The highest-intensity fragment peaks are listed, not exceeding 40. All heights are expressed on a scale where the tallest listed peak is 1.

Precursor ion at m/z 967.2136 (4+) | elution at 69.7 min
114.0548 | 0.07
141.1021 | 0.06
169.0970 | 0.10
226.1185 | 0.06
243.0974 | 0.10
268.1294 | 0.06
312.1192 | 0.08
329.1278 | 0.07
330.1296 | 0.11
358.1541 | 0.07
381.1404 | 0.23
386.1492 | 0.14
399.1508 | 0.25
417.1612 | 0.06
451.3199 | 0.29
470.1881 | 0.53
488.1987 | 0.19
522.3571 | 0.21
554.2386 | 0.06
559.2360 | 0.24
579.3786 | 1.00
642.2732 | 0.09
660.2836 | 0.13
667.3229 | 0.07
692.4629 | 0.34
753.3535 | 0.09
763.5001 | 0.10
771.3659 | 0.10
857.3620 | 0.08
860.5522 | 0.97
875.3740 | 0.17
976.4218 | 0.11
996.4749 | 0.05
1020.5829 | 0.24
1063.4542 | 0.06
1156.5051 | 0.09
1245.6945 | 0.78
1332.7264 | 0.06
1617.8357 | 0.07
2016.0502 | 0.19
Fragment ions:
451.3199	y_1
522.3571	y_2
579.3786	y_3
692.4629	y_4
763.5001	y_5
860.5522	y_6
1020.5829	y_7
1245.6945	y_10
1332.7264	y_11
1617.8357	y_16
2016.0502	y_20
114.0548	b_1
243.0974	b_2
330.1296	b_3
417.1612	b_4
488.1987	b_5
559.2360	b_6
660.2836	b_7
875.3740	b_9
312.1192	b_3-H2O
399.1508	b_4-H2O
470.1881	b_5-H2O
642.2732	b_7-H2O
857.3620	b_9-H2O
141.1021	PA-CO internal
169.0970	PA internal
226.1185	PGA internal
329.1278	AC[+57.0215]P internal
386.1492	PGAC[+57.0215] internal
554.2386	PGAC[+57.0215]PA internal
Rank 1: [+42.0106]-AESSAATQSPSVSSSSSGAEPSTLGGGGGSPGAC[+57.0215]PALGAK[+304.2071]
ID confidence: fairly high, 90%
Other possibilities: none close
Modifications: acetylation on the N-terminus, carbamidomethylation on C34 and a TMTpro tag on K40 | Elemental formula: C151[13C]7H258N44[15N]2O64S | Error: +0.2 ppm | Share of listed intensity explained: 88% | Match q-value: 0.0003 | Protein match: Reticulon-3 (Rtn3, Q6RJR6) | Residues: 2-41 | Observed mass: 3864.825 Da | Order not fixed by the main ion series: Q8-S9, P10-E20, P21-L24, P31-A33

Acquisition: Sampled organism(s): Rattus norvegicus. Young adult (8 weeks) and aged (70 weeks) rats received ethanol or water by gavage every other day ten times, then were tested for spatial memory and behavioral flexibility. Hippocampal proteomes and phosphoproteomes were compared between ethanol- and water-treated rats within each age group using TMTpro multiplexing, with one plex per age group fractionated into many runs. The sample: material: hippocampus; time: young adult (8 weeks old at start); tmt mix: ethanol gavage and water gavage rats; fraction: 15. Enzyme: trypsin. Measurements were performed with Q Exactive HF as the instrument.